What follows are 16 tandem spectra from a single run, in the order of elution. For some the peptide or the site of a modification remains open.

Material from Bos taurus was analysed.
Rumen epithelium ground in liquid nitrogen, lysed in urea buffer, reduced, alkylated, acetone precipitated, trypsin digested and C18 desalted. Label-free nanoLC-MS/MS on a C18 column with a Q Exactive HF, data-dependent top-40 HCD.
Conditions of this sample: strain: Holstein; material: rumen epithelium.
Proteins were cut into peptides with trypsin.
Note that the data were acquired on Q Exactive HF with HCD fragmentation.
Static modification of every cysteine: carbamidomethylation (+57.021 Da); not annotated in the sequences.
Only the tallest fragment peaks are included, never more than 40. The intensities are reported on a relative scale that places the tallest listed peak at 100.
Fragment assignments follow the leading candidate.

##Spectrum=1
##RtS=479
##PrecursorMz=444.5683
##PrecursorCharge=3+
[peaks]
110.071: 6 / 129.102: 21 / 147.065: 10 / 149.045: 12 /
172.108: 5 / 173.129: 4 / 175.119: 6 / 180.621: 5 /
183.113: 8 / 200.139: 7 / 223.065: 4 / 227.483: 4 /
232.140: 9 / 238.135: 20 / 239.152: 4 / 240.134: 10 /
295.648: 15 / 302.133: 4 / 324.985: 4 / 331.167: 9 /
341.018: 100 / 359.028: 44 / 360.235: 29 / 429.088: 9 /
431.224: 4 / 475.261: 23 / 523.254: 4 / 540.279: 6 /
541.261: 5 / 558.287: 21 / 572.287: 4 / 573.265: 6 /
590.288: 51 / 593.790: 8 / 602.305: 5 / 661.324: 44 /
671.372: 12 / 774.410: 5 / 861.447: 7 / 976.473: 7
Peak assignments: y3-NH3^2 172.108, y1 175.119, y3^2 180.621, y2 232.140, y4^2 238.135, b2-H2O 239.152, b2-NH3 240.134, y5^2 295.648, int(VDS) 302.133, y6^2 331.167, y3 360.235, y8^2 431.224, y4 475.261, b5-H2O 540.279, b5-NH3 541.261, b5 558.287, y5-NH3 573.265, y5 590.288, y11-NH3^2 593.790, y11^2 602.305, y6 661.324, b6 671.372, y7 774.410, y8 861.447, y9 976.473
Peptide: KQVDSLAN(deam)DKGR (secure, 99%)

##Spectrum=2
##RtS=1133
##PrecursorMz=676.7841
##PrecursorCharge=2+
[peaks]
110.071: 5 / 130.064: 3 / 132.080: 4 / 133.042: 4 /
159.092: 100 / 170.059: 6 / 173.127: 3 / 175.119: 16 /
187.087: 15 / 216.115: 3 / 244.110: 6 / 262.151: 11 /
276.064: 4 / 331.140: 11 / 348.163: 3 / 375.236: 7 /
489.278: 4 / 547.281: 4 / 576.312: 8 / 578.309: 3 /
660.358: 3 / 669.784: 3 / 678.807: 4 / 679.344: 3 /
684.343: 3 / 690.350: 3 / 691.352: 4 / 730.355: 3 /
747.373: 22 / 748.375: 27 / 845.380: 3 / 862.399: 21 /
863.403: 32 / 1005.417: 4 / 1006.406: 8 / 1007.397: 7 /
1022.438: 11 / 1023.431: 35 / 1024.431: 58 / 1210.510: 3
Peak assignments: immonium C(cam) 133.042, immonium W 159.092, y1 175.119, int(GW-CO) 216.115, int(GW) 244.110, y2 262.151, int(CD) 276.064, b3 331.140, y3 375.236, y4 489.278, y5 576.312, y6 690.350, y7-NH3 730.355, y7 747.373, y8-NH3 845.380, y8 862.399, y9-NH3 1005.417, y9 1022.438
Peptide: SGWCDGNSNLSR (secure, 99%)

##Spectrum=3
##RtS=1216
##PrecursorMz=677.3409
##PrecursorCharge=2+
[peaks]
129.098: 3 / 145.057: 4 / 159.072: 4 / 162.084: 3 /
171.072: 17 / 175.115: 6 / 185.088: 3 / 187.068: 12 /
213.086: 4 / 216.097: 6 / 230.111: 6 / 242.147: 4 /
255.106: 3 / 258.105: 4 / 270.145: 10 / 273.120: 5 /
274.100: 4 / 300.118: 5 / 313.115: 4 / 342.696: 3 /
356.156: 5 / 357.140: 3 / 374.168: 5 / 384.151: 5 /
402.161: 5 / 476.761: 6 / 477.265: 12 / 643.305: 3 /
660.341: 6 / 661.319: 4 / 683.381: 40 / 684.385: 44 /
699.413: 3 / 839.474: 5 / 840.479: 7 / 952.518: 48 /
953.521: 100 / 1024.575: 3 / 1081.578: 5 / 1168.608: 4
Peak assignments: int(SGA) 216.097, int(GIA) 242.147, int(P(ox)GV) 270.145, b3 274.100, b4-H2O 313.115, a5 374.168, b5-H2O 384.151, b5 402.161, y10^2 476.761, y7 683.381, y9 839.474, y10 952.518
Peptide: GESGAP(ox)GVP(ox)GIAGPR (outside chance, 35%)

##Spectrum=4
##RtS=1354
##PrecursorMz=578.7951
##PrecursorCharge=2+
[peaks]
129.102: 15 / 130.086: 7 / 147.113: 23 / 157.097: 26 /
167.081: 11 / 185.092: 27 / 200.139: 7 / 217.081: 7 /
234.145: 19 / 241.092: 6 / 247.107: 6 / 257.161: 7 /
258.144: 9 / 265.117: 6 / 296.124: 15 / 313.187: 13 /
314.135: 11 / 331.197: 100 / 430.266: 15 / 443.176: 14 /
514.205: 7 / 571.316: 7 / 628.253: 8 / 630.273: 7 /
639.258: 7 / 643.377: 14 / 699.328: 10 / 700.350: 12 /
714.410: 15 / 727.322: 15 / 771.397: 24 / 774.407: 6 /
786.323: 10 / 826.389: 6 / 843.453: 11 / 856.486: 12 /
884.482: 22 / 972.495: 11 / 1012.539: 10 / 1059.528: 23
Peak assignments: y1-H2O 129.102, y1-NH3 130.086, y1 147.113, a2 157.097, b2-H2O 167.081, b2 185.092, int(SE) 217.081, y2 234.145, b3-H2O 296.124, y3-H2O 313.187, b3 314.135, y3 331.197, y4 430.266, b4 443.176, b5 514.205, b7 628.253, y7 643.377, a8 699.328, y8 714.410, b8 727.322, b9 826.389, y9 843.453, y10 972.495, y11 1059.528
Peptide: PSEEAGGVVPSK (secure, 99%)

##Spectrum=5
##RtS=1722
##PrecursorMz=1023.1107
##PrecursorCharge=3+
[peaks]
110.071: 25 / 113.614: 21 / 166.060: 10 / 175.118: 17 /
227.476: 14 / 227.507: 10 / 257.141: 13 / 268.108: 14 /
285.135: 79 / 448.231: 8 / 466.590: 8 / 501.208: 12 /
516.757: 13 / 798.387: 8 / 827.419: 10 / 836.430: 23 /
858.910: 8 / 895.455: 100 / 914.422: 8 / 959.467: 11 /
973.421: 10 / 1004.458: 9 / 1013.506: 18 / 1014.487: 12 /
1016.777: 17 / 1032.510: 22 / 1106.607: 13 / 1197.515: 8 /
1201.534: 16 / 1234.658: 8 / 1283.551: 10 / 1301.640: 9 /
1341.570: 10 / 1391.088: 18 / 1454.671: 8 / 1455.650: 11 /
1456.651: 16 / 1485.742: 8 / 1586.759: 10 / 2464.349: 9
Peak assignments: immonium H 110.071, y1 175.118, a2 257.141, b2 285.135, y8^2 448.231, b4 501.208, y9^2 516.757, y8 895.455, y16^2 914.422, y25^3 973.421, parent-NH3^3 1016.777, y9 1032.510, y21^2 1201.534, y24^2 1391.088, y12 1456.651
Peptide: FHTDYGCDLEQGSVCTYHPGAVHCVR at M+2 (probable, 90%)

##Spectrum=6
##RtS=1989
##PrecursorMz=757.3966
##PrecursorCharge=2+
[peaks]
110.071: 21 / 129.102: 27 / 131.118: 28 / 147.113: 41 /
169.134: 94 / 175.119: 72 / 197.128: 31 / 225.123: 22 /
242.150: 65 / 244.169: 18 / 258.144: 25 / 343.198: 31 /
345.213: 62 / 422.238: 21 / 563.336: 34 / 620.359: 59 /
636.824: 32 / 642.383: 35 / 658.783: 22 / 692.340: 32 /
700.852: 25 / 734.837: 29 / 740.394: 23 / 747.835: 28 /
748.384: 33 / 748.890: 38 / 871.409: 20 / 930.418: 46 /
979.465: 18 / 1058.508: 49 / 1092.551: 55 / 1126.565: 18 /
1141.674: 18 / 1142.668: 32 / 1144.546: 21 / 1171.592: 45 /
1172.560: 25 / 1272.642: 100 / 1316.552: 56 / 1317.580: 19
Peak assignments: y1-H2O 129.102, y1 147.113, b2-NH3 225.123, b2 242.150, y2-NH3 258.144, b3 343.198, y3 422.238, y10^2 636.824, y11-NH3^2 692.340, y11^2 700.852, parent-H2O^2 748.384, parent-NH3^2 748.890, y7 930.418, y8 1058.508, b9 1092.551, y9 1171.592, y10 1272.642
Peptide: LQTLKEELDFQK with a sodium ion in place of a proton (+21.982 Da) (unlocalised) (probable, 90%)

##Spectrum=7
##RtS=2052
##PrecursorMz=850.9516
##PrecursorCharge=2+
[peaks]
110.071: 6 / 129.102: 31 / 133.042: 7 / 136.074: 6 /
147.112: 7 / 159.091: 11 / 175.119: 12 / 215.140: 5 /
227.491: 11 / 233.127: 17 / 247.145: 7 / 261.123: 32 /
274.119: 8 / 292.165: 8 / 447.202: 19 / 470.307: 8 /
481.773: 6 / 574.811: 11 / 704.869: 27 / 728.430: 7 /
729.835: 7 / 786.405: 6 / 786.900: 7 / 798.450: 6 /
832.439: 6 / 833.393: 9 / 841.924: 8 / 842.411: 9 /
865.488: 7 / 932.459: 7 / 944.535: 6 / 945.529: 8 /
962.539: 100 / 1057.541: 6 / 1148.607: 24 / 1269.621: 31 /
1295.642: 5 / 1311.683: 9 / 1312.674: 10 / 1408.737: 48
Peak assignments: immonium H 110.071, immonium Y 136.074, immonium W 159.091, y2-H2O 215.140, int(YP-CO) 233.127, int(YP) 261.123, b2 292.165, int(PYW) 447.202, y8^2 481.773, y9^2 574.811, y11^2 704.869, y6 728.430, y12^2 786.405, y12^2 isotope 786.900, y7 865.488, y8-H2O 944.535, y8 962.539, y10 1311.683, y11 1408.737
Peptide: KYPYWPHRPIETL at M+1 (secure, 99%)

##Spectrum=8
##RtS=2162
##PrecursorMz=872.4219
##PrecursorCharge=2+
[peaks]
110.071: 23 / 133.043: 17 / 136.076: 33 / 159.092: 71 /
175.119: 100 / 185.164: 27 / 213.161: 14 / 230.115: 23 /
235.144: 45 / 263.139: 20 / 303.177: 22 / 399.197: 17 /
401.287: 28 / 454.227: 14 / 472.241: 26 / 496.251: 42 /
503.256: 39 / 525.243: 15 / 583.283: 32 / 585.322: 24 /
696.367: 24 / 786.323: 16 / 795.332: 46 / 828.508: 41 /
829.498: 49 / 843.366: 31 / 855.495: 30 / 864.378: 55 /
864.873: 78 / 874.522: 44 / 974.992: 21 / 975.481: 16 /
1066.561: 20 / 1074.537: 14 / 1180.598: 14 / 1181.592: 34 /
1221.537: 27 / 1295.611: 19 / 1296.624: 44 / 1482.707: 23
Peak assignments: immonium H 110.071, immonium Y 136.076, immonium W 159.092, a2 235.144, b2 263.139, y3 399.197, y4 496.251, y5 583.283, y6 696.367, y10 1066.561, y11 1180.598, y12 1295.611, b13 1482.707
Peptide: VYWDNGAQ(deam)IISPHDK (uncertain, 55%) or VYWDN(deam)GAQIISPHDK (uncertain, 40%)

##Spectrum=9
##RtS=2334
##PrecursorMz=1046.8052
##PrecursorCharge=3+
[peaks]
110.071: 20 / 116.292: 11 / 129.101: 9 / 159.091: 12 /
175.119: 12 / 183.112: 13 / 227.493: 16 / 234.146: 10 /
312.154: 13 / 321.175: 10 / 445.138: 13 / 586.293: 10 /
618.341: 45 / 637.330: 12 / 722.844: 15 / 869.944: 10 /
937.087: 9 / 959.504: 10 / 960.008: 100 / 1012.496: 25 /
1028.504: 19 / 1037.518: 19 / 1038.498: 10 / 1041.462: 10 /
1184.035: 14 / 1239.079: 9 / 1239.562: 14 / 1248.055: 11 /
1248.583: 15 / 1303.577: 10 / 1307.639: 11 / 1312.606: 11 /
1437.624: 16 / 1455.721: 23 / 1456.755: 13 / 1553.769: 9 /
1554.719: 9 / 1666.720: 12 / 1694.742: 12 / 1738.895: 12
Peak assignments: immonium H 110.071, y1-H2O 129.101, immonium W 159.091, b2-H2O 183.112, y2 234.146, b3-H2O 312.154, y3 321.175, y6 618.341, y14^2 722.844, y25^3 937.087, y22^2 1184.035, y23-NH3^2 1239.562, y23^2 1248.055, y24-NH3^2 1303.577, y13 1307.639, b14 1694.742
Peptide: VTEWQQTYTYDSGIHSGANTCVPSLSSK + a sodium ion in place of a proton (+21.982 Da) (site open) (uncertain, 40%)

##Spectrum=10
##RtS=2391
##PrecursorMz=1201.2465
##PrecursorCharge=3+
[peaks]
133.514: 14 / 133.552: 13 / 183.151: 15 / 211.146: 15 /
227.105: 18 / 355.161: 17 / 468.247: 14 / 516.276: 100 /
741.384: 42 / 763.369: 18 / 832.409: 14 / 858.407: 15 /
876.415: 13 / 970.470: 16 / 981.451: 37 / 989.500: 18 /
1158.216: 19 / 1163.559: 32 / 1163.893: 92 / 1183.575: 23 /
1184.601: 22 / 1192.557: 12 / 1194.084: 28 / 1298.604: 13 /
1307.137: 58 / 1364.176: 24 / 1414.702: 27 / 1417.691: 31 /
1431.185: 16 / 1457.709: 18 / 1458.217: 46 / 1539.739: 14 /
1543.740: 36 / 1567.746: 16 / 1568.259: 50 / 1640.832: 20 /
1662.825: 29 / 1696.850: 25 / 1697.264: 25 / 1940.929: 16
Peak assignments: a2 183.151, b2 211.146, int(PE) 227.105, int(PEQ) 355.161, b4 468.247, y5 516.276, y7 741.384, b8-H2O 858.407, b8 876.415, b17^2 970.470, b9 989.500, y31^3 1163.559, y31^3 isotope 1163.893, b21-H2O^2 1183.575, b21^2 1192.557, y21^2 1194.084, y23-NH3^2 1298.604, y23^2 1307.137, b25^2 1431.185, y26^2 1457.709, y26^2 isotope 1458.217, b27^2 1543.740, y28^2 1567.746, y28^2 isotope 1568.259, y15 1662.825
Peptide: IPEQGYSTLPEPCPVRDPEPVYTNVPQPGNTK plus a sodium ion in place of a proton (+21.982 Da), site not determined (uncertain, 40%)

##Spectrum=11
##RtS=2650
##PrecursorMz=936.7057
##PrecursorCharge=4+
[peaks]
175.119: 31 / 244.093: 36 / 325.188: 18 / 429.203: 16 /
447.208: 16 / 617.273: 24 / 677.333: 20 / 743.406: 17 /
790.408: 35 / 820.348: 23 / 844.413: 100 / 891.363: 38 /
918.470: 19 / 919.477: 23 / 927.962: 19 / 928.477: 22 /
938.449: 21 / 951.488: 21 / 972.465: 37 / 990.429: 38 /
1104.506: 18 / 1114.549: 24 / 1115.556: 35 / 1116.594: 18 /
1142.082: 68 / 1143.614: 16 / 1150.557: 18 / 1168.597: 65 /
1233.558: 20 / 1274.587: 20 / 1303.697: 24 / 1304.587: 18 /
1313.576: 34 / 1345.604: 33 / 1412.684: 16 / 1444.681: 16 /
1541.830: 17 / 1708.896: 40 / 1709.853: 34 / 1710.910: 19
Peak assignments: y1 175.119, int(PVQ) 325.188, int(PMAF) 447.208, b11^2 617.273, y7 844.413, b8 891.363, y16^2 919.477, y8 972.465, b9 990.429, b21^2 1150.557, y10 1168.597, y12 1444.681, y15 1709.853
Peptide: YSHTMAEAVNEARPMAFKPAPFQ(deam)PVQPEESQVR (uncertain, 40%) or YSHTMAEAVNEARPMAFKPAPFQPVQPEESQVR at M+1 (uncertain, 40%) or YSHTMAEAVNEAR(cit)PMAFKPAPFQPVQPEESQVR (outside chance, 5%)

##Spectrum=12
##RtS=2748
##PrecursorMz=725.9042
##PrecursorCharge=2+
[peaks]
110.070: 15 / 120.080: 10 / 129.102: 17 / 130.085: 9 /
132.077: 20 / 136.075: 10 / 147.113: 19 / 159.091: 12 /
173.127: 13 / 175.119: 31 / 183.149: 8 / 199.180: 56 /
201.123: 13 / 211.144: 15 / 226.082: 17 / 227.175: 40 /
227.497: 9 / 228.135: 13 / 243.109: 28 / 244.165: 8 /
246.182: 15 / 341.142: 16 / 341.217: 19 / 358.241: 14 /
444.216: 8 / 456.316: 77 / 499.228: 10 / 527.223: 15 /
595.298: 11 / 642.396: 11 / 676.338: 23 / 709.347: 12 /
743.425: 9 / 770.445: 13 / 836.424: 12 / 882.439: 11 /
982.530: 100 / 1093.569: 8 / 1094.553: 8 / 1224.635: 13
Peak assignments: y1-H2O 129.102, y1-NH3 130.085, y1 147.113, immonium W 159.091, int(PL-CO) 183.149, a2 199.180, int(PL) 211.144, b2 227.175, int(LN) 228.135, int(NQ) 243.109, y2 246.182, int(QPN(deam)) 341.142, b3 341.217, y4 456.316, int(PN(deam)QW) 527.223, y5 642.396, y6 770.445, y8 982.530, y9-NH3 1093.569, y10 1224.635
Peptide: LLNQPN(deam)QWPLVK (probable, 95%)

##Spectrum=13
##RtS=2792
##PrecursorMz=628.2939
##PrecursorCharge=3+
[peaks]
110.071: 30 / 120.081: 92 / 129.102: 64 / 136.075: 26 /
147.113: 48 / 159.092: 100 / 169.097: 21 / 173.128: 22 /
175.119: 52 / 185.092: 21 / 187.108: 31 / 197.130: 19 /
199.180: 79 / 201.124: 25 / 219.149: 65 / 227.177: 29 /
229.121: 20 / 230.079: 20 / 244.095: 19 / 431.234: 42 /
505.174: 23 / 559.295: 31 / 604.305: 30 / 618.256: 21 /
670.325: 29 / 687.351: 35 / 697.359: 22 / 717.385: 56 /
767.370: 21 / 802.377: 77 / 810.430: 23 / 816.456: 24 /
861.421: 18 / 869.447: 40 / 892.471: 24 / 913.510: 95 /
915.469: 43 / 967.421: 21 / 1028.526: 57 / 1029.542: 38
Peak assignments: immonium Y 136.075, immonium W 159.092, y1 175.119, y4 431.234, b4 505.174, y5 559.295, b5 618.256, y6-NH3 670.325, y6 687.351, y7 802.377, y14^2 861.421, y8 915.469
Peptide: CTNELYWLDQQAQGR at M+1 (secure, 99%)

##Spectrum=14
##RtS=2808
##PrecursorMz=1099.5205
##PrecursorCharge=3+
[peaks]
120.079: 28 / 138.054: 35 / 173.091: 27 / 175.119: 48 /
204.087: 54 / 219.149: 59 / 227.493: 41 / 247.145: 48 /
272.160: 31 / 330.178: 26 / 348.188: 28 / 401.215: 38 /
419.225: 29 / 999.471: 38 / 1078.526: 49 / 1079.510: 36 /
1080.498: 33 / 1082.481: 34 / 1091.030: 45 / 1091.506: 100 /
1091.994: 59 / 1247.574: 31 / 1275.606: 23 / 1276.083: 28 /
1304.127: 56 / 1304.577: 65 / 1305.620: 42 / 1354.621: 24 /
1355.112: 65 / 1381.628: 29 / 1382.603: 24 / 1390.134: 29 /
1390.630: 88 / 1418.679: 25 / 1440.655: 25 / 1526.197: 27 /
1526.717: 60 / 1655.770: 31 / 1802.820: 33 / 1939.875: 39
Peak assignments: immonium F 120.079, y1 175.119, a2 219.149, b2 247.145, int(VTA) 272.160, b3-H2O 330.178, b3 348.188, b4-H2O 401.215, b4 419.225, y9 1079.510, b25^2 1354.621, b25^2 isotope 1355.112, y25-NH3^2 1381.628, y25^2 1390.134, y25^2 isotope 1390.630, y13 1526.717, y14 1655.770, y15 1802.820, y16 1939.875
Peptide: FVTAVATGGPDNQVHFEGYQVSN(deam)QCMALVR (uncertain, 55%) or FVTAVATGGPDNQVHFEGYQVSNQ(deam)CMALVR (outside chance, 15%) or FVTAVATGGPDNQVHFEGYQ(deam)VSNQCMALVR (outside chance, 15%)

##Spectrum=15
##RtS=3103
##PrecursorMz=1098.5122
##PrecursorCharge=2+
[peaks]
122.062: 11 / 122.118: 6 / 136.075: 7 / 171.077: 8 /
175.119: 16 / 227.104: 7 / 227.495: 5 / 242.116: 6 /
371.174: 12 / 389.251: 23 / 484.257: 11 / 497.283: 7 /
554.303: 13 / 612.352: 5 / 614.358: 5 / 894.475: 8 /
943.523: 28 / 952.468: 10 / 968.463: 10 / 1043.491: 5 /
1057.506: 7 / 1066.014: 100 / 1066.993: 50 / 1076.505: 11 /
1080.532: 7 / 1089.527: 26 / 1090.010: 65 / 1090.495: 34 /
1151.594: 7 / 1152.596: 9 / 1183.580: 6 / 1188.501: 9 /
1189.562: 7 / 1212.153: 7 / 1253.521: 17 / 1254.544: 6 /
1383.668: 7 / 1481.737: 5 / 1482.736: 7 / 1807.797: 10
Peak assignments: nothing assigned
Peptide: unidentified

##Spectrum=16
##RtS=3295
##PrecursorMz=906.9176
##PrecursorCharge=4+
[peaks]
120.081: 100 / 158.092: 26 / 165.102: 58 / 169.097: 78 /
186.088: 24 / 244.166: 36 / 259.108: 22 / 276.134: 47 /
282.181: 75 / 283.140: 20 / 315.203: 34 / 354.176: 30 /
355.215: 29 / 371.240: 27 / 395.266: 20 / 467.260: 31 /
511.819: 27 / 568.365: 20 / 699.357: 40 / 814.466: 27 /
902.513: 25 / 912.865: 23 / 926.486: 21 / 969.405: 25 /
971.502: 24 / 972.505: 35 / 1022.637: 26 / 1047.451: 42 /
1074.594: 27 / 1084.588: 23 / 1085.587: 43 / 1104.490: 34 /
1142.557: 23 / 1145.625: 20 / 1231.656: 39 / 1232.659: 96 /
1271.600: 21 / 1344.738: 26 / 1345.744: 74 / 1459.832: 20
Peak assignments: immonium F 120.081, b2-NH3 259.108, b2 276.134, y6 699.357, y8 926.486, y10 1142.557, y11 1271.600
Peptide: FQSSAVMALQEACEAYLVGLFEDTNLCAIHAK + a calcium ion in place of two protons (+37.947 Da) (site open) (uncertain, 40%)